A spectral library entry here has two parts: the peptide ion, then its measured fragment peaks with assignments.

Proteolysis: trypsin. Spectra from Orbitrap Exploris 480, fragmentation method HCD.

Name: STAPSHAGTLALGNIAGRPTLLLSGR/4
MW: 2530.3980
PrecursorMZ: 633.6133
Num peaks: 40
116.071 107
120.082 226
129.103 64
143.082 91
161.093 118 a2
171.077 163 b2-H2O
189.088 118 b2
242.115 121 b3-H2O
285.159 55 int. LGN
448.236 63
535.331 183 y10^2
570.849 763 y11^2
597.794 58
610.802 126
615.794 64
619.315 132
624.311 90
624.802 147
627.392 229 y12^2
684.413 276 y13^2
696.743 75 y21^3
704.412 134 y14-NH3^2
712.924 999 y14^2
735.383 72
752.435 61
758.104 137 y23^3
760.953 56 y15-NH3^2
769.467 324 y15^2
776.113 63
781.789 159 y24^3
782.120 266 y24^3 13C
804.987 193 y16^2
810.382 88 b9
856.532 66 y8
905.458 55 b10-H2O
923.466 73 b10
940.563 113 y19^2
976.083 82 y20^2
994.499 243 b11
1101.515 67
How sure: 0.99